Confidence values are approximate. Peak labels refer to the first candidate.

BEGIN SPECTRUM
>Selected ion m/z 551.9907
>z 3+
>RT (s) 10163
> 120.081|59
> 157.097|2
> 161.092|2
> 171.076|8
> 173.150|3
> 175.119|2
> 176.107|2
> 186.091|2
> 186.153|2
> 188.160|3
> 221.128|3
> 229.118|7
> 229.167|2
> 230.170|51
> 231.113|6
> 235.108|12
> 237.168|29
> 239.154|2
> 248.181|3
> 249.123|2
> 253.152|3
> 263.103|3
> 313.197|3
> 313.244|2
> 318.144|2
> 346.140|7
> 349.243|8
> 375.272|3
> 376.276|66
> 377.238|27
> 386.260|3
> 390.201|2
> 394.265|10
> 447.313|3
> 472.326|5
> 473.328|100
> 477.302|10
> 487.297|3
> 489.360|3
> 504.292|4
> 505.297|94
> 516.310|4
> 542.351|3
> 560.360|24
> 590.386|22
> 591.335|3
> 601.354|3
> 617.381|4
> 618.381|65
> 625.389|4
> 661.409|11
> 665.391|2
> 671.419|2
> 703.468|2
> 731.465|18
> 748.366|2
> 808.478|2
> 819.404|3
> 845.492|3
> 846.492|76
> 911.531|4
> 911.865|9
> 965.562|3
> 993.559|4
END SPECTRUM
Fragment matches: 376.276 (y1 +K[+229.1629]); 473.328 (y2 +P); 237.168 (y2++); 560.360 (y3 +S); 661.409 (y4 +T); 808.478 (y5 +F); 377.238 (b1 +[+229.1629]-F); 505.297 (b2 +Q); 618.381 (b3 +I); 731.465 (b4 +L); 846.492 (b5 +D); 993.559 (b6 +F); 542.351 (y3-H2O); 601.354 (b3-NH3); 349.243 (a1); 477.302 (a2); 590.386 (a3); 703.468 (a4); 965.562 (a6); 221.128 (internal FT-CO); 229.118 (internal LD); 231.113 (internal FT-H2O); 235.108 (internal DF-CO); 249.123 (internal FT); 263.103 (internal DF); 120.081 (imm F); 230.170 (cleaved tag)
Call: [+229.1629]-FQILDFTSPK[+229.1629] [99%]
PTMs: a TMT 6/10/11-plex tag on the N-terminus and a TMT 6/10/11-plex tag on K10; Elemental formula: C73[13C]8H126N14[15N]2O20; Monoisotopic mass: 1652.9543 Da; Precursor mass error: -2.5 ppm; Bond coverage: 9 of 9; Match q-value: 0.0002; Protein match: Large ribosomal subunit protein uL1m (MRPL1, Q9BYD6); Location: 109-118; Precursor neutral mass: 1652.950 Da; Residues whose order the peaks leave open: none

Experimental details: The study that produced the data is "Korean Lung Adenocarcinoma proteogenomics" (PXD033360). Taxonomy: Homo sapiens. Sample conditions: material: lung tissue; clinical group: never-smoker lung adenocarcinoma without EGFR or ALK alteration; extract: tryptic peptides, high-pH reversed-phase fraction, global proteome; fraction: 1. Proteins were subjected to digestion with trypsin. Which instrument and fragmentation? Q Exactive and HCD.